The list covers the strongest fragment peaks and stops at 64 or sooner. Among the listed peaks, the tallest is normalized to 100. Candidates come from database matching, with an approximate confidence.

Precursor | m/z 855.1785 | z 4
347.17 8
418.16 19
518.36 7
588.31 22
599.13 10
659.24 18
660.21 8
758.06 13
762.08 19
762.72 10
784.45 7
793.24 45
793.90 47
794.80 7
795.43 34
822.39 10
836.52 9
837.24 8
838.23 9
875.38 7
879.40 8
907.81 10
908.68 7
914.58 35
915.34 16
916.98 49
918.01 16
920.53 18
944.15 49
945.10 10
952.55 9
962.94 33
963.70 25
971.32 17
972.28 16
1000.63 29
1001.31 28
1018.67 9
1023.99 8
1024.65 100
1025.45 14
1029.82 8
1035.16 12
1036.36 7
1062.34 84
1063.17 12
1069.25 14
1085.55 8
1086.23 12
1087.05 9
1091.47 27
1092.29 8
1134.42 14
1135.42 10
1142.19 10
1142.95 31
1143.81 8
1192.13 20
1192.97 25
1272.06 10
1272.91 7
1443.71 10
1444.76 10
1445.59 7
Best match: IVGGDGVC[Carbamidomethyl]TDKVAELAGDAIDNIVC[Carbamidomethyl]SEAGLALSK (confidence 0.99)
Monoisotopic mass: 3416.6803 Da
Precursor mass error: +1.3 ppm
Bond coverage: 13 of 33
Neutral mass: 3416.685 Da
Order taken from the database: I1-V2, G3-L15, G17-A19, D21-N22, S26-E27, G29-L30, L32-K34
Matched peaks: 347.17: y3 +LSK, 418.16: y4 +A, 588.31: y6 +GL, 659.24: y7 +A, 875.38: y9 +SE, 518.36: y10++ +C[Carbamidomethyl], 1134.42: y11 +V, 795.43: y15++, 916.98: y18++ +GDA, 952.55: y19++ +A, 1069.25: y32+++, 793.24: b16++, 914.58: b19++ +GDA, 971.32: b20++ +I, 1086.23: b22++ +DN, 1142.95: b23++ +I, 1192.13: b24++ +V, 1272.06: b25++ +C[Carbamidomethyl], 1085.55: b11-NH3, 758.06: b15++ or b8, 962.94: b20-H2O++ or b20-NH3++, 660.21: y7 isotope, 1135.42: y11 isotope

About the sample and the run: enzyme=trypsin. The instrument used was LTQ Orbitrap. Low-resolution MS/MS; allow 0.5 m/z on fragment masses.